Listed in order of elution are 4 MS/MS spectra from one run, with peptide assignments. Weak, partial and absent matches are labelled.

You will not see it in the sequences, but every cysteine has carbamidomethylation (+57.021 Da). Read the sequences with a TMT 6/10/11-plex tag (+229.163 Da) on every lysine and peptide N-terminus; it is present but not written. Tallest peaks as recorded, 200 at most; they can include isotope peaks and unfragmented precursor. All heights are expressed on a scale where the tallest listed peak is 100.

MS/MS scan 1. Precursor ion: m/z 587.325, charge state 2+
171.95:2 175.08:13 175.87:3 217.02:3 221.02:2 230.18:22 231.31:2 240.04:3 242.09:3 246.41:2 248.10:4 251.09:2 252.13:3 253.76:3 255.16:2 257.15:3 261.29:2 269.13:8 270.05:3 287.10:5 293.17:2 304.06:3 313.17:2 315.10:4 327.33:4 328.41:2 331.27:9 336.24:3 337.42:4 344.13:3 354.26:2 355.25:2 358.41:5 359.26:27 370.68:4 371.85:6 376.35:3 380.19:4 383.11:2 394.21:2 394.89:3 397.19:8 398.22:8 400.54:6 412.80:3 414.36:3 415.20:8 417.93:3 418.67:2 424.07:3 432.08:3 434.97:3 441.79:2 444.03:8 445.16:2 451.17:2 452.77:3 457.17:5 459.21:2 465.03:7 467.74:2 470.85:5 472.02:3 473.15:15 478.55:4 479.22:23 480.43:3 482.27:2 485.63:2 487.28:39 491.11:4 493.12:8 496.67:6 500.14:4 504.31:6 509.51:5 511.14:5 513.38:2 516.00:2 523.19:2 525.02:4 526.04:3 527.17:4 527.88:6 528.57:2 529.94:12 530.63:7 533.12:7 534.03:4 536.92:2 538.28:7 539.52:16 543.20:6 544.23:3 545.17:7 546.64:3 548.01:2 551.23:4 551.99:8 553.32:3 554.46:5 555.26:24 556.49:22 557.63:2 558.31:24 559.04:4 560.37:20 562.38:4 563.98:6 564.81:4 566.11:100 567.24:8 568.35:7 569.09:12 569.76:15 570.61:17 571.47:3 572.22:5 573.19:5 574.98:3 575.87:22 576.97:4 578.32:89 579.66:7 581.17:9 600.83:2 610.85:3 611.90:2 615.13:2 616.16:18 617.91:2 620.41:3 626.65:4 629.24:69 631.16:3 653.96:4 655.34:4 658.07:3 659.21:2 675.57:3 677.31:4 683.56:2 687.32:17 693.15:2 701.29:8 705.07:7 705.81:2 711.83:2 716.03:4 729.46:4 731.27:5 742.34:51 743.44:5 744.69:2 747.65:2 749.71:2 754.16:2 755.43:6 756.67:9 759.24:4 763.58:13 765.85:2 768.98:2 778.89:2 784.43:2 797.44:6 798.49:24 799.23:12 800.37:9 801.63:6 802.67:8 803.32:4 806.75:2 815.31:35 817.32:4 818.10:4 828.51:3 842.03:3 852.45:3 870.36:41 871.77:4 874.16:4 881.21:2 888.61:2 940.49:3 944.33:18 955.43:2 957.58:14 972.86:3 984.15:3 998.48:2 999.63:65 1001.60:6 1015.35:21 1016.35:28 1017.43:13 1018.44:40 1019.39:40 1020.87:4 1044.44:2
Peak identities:
- y1 +R, 175.08
- y2 +E, 304.06
- y3 +Q, 432.08
- y5 +AL, 616.16
- y6 +A, 687.32
- y7 +Q, 815.31
- b1 +E, 359.26
- b2 +Q, 487.28
- b3 +A, 558.31
- b4 +A, 629.24
- b5 +L, 742.34
- b6 +Q, 870.36
- b7 +E, 999.63
- a1, 331.27
- a2, 459.21
- parent-H2O²⁺, 578.32
- b5 isotope, 743.44
Suggested sequence: EQAALQER - highly likely, 95%
Species: Paratrimastix pyriformis
Precursor neutral mass: 1172.635 Da

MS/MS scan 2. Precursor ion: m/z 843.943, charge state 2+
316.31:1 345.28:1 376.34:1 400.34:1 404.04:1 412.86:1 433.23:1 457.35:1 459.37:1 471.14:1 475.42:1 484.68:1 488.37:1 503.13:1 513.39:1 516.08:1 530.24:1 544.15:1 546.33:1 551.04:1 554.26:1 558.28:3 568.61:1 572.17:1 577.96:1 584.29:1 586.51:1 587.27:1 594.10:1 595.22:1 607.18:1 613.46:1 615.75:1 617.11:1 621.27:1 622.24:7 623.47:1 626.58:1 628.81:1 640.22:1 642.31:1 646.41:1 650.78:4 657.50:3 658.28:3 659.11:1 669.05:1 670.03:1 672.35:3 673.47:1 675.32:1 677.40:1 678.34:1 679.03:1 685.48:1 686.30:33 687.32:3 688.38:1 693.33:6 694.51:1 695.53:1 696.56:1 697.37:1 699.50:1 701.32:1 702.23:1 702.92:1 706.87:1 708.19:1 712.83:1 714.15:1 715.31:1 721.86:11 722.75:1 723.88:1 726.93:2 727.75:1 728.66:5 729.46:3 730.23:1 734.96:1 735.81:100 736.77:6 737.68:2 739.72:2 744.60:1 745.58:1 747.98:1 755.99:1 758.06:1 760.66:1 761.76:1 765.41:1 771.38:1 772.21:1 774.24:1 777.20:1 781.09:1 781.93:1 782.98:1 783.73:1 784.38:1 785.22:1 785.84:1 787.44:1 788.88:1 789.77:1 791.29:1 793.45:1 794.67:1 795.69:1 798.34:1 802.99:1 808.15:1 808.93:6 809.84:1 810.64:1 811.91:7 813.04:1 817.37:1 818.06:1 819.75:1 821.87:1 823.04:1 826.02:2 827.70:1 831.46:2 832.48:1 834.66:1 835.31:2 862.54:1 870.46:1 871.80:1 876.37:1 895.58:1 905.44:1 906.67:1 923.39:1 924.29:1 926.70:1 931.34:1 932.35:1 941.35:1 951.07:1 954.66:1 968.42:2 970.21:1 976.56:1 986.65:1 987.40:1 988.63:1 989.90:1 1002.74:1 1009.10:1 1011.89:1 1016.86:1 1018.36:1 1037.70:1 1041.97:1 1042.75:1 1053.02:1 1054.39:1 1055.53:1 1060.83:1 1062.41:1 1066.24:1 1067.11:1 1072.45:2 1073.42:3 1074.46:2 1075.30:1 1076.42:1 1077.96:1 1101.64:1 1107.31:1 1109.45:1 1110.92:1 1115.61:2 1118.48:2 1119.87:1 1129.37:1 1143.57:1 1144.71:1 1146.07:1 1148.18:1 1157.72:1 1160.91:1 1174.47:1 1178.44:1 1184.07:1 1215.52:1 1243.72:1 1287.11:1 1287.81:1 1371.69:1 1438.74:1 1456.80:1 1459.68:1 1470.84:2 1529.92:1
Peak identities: none made
Suggested sequence: no reliable match
Precursor neutral mass: 1685.871 Da

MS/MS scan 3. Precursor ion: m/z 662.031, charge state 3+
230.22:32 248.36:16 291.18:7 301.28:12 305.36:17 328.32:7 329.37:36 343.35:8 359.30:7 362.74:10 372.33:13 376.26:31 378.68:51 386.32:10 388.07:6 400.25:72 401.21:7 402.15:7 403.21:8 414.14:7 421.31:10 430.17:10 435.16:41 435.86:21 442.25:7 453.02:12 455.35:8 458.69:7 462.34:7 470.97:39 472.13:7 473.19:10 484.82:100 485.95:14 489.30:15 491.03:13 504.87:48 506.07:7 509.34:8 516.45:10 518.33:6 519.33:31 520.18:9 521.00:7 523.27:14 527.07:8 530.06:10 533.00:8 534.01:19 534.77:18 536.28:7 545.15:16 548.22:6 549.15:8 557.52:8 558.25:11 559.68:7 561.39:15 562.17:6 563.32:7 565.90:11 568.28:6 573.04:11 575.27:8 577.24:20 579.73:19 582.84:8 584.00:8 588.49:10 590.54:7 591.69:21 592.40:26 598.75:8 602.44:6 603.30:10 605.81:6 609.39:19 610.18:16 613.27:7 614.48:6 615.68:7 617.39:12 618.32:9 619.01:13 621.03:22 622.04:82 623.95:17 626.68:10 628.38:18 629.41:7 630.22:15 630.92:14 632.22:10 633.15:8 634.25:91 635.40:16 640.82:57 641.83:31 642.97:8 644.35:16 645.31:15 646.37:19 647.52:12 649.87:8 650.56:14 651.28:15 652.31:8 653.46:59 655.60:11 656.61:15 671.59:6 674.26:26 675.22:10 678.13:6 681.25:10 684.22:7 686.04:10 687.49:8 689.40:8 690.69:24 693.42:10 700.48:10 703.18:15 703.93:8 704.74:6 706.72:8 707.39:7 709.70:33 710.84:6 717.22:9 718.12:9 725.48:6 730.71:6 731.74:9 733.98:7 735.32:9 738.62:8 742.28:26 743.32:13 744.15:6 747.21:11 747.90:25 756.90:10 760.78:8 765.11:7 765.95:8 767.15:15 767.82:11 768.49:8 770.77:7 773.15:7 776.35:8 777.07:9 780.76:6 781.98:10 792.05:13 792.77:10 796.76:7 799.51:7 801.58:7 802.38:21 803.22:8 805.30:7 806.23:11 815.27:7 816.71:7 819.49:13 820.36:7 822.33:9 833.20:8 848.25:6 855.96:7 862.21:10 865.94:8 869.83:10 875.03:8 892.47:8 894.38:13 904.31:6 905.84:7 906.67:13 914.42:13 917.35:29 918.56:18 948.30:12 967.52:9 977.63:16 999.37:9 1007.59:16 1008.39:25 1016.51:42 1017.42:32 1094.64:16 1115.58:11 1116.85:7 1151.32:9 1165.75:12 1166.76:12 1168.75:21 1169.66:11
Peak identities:
- y3 +LDR, 403.21
- y5 +TL, 617.39
- y6 +G, 674.26
- y7 +Q, 802.38
- y8 +D, 917.35
- y9 +V, 1016.51
- y10 +V, 1115.58
- y10²⁺, 558.25
- y13²⁺ +HM[Oxidation]L, 756.90
- y13³⁺, 504.87
- b3 +ELH, 609.39
- b4²⁺ +M[Oxidation], 378.68
- b5²⁺ +L, 435.16
- b6²⁺ +V, 484.82
- b8²⁺ +VD, 591.69
- y6 isotope, 675.22
- y7 isotope, 803.22
- y9 isotope, 1017.42
Suggested sequence: ELHM[Oxidation]LVVDQGTLLDR - highly likely, 90%
Species: Paratrimastix pyriformis
Precursor neutral mass: 1983.071 Da

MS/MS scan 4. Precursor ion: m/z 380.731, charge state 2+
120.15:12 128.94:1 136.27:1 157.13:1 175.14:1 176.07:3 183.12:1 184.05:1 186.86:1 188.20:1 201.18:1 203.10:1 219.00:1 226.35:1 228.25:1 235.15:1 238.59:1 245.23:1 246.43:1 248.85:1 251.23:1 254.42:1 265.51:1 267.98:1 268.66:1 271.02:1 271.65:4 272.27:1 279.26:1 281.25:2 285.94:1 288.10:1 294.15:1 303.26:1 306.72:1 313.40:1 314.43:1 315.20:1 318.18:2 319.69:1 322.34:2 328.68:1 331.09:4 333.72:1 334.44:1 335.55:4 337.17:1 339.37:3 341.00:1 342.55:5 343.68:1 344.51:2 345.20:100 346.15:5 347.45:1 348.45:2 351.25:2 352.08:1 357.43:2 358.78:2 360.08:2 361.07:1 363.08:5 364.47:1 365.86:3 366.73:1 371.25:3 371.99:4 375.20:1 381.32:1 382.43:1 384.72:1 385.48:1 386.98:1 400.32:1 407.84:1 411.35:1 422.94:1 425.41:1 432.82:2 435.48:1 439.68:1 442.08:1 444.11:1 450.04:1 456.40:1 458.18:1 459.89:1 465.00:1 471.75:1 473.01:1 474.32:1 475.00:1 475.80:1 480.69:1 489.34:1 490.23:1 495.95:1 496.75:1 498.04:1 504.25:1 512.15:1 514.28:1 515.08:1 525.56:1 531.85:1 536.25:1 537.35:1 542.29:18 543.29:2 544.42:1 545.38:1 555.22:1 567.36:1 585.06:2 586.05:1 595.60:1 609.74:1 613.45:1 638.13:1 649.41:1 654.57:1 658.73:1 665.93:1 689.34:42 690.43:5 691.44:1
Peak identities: none made
Suggested sequence: unassigned
Precursor neutral mass: 759.447 Da

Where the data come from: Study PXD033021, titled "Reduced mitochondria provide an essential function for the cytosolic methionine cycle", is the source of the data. Biological source: Paratrimastix pyriformis. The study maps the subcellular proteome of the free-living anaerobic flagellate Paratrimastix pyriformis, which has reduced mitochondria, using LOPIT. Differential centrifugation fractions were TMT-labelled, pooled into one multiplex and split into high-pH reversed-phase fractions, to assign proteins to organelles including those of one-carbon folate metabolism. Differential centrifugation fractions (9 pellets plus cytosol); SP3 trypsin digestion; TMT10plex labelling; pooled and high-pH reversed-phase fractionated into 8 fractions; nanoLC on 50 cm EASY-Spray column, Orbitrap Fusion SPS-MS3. The protease used was trypsin. Instrument: Orbitrap Fusion, CID. Fragment tolerance: 0.5 m/z.